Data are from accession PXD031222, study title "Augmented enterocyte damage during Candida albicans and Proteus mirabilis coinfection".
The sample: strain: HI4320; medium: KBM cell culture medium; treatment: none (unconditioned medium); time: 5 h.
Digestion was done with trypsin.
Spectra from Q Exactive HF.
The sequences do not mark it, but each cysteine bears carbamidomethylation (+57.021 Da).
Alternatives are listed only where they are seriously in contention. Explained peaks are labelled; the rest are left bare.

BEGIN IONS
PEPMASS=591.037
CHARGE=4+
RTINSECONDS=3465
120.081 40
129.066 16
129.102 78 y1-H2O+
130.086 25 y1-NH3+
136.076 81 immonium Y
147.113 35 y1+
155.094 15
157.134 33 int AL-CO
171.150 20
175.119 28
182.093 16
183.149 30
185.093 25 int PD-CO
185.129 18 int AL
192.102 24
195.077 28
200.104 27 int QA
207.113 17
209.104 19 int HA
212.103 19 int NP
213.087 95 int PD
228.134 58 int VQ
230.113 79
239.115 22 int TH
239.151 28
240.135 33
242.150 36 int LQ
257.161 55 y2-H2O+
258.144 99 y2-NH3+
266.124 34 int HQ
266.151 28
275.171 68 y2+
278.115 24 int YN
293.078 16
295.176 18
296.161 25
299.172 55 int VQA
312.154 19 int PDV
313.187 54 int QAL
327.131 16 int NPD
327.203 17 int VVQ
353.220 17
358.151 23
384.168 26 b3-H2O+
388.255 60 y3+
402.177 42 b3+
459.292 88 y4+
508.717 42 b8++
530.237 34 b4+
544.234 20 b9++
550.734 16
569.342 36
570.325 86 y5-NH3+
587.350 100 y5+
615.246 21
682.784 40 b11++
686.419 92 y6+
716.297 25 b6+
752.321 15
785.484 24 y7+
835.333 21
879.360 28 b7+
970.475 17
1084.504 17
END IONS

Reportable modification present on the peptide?
No reportable modification.

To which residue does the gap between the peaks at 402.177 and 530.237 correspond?
Observed difference: 128.060. Matching residue: glutamine (Q). Residue mass: 128.059.

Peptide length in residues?
A total of 20 residues.

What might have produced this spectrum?
YTHQGEYHAYNPDVVQALQK
How sure: near certain

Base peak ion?
m/z 587.350 is y5+: the last 5 residues (QALQK), charge 1+.

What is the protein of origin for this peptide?
Glutamate synthase [NADPH] large chain (gltB, B4EXM7, Proteus mirabilis), residues 786 to 805.